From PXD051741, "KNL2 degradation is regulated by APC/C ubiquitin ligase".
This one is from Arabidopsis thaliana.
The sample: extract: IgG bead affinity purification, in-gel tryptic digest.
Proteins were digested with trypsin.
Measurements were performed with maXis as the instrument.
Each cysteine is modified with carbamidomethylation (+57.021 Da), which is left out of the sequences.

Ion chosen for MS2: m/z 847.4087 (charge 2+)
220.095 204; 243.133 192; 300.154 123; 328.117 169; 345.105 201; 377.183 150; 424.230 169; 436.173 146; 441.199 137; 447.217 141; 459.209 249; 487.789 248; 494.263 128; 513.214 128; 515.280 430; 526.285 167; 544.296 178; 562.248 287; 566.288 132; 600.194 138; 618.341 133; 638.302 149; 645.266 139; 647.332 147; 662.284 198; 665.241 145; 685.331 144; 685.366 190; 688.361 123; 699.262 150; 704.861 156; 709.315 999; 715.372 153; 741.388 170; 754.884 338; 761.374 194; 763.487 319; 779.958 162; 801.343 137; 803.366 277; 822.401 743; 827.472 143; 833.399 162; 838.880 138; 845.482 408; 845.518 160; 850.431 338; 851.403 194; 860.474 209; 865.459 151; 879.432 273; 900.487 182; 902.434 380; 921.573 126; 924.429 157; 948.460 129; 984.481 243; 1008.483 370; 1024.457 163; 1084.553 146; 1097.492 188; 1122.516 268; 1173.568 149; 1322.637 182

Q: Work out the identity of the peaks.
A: 447.22: y5; 562.25: y6 +D; 709.32: y7 +F; 822.40: y8 +L; 1008.48: y9 +W; 1122.52: y10 +N; 1322.64: y12 +SI; 243.13: b2 +IE; 459.21: b4 +ES; 441.20: b4-H2O; 345.11: internal DDGG

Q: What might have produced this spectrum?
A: IEESINWLFDDGGAK
How sure: confident